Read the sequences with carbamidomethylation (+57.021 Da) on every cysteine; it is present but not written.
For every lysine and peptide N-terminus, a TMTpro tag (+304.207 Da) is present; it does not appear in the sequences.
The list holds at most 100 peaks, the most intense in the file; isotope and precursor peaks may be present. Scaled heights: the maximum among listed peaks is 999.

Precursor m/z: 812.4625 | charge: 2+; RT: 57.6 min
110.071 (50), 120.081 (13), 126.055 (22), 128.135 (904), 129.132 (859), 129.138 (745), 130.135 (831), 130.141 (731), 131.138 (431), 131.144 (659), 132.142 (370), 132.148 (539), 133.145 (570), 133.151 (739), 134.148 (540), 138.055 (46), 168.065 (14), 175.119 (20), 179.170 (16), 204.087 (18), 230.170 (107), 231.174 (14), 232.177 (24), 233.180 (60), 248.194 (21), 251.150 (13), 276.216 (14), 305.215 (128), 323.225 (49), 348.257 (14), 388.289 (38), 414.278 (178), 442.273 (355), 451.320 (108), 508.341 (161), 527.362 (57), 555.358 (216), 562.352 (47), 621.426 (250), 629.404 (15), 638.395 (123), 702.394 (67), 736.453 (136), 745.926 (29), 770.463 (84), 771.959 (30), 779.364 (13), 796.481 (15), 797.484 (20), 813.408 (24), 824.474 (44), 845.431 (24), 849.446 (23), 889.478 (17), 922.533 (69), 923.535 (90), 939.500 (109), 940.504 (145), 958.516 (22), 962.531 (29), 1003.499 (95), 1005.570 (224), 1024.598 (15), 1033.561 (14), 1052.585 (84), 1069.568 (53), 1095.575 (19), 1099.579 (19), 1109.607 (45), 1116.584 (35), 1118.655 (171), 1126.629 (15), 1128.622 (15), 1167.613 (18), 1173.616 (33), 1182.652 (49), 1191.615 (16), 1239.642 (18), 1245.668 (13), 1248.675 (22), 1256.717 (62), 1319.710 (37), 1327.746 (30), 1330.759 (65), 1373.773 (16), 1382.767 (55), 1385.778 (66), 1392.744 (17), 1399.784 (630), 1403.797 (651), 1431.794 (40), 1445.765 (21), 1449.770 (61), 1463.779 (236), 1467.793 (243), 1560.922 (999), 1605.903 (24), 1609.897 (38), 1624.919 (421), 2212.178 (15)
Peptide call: HLM[Oxidation]WDLGK - very high, 99%
Molecular formula: C62[13C]14H120N14[15N]4O18S; Monoisotopic mass: 1622.9100 Da; Precursor error: +0.3 ppm; Bonds covered: 7 of 7; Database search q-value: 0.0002; Source protein: Succinate dehydrogenase cytochrome b560 subunit, mitochondrial (Sdhc, F7FI92); Location: 134-141; Species: Rattus norvegicus; Residues the ladder does not order: none
Explained peaks: 110.071 -> Imm-H, 128.135 -> reporter ion, 129.132 -> reporter ion, 129.138 -> reporter ion, 130.135 -> reporter ion, 130.141 -> reporter ion, 131.138 -> reporter ion, 131.144 -> reporter ion, 132.142 -> reporter ion, 132.148 -> reporter ion, 133.145 -> reporter ion, 133.151 -> reporter ion, 134.148 -> reporter ion, 305.215 -> whole tag, 414.278 -> a1, 442.273 -> b1, 451.320 -> y1, 508.341 -> y2, 527.362 -> a2, 555.358 -> b2, 621.426 -> y3, 638.395 -> b3-CH4SO, 702.394 -> b3, 736.453 -> y4, 824.474 -> b4-CH4SO, 922.533 -> y5, 939.500 -> b5-CH4SO, 1003.499 -> b5, 1005.570 -> y6-CH4SO, 1052.585 -> b6-CH4SO, 1069.568 -> y6, 1109.607 -> b7-CH4SO, 1116.584 -> b6, 1118.655 -> y7-CH4SO, 1173.616 -> b7, 1182.652 -> y7

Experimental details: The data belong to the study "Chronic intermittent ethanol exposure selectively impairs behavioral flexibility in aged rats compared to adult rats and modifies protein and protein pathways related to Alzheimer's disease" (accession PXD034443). The sample derives from Rattus norvegicus. Experimental condition: material: hippocampus; time: aged (70 weeks old at start); tmt mix: ethanol gavage and water gavage rats; fraction: 12. Proteolysis: trypsin. Instrument = Q Exactive HF.